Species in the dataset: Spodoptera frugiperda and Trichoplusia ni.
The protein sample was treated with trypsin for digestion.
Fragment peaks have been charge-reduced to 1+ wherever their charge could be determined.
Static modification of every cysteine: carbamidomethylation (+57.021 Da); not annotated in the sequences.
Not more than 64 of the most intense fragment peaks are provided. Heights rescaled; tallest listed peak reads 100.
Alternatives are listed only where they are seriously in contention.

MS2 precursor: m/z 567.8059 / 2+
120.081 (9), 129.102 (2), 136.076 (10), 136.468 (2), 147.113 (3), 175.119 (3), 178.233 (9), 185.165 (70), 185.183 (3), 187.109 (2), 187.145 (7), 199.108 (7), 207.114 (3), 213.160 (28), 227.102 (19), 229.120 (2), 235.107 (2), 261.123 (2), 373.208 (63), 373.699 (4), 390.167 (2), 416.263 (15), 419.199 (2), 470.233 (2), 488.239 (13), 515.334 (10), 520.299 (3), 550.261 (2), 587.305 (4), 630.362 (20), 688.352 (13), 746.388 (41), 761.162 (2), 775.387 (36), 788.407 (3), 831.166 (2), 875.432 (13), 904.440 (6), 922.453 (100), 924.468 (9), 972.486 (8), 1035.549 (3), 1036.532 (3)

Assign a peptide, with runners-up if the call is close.
VIFSTVDPEK [99%]

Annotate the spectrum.
147.113 -> y1, 373.208 -> y3, 488.239 -> y4, 587.305 -> y5, 688.352 -> y6, 775.387 -> y7, 922.453 -> y8, 1035.549 -> y9, 213.160 -> b2, 129.102 -> y1-H2O, 904.440 -> y8-H2O, 185.165 -> a2, 199.108 -> internal PE-CO, 207.114 -> internal FS-CO, 227.102 -> internal PE, 235.107 -> internal FS, 120.081 -> imm F

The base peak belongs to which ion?
Peak m/z 922.453 -> y8: the last 8 residues (FSTVDPEK), charge 1+.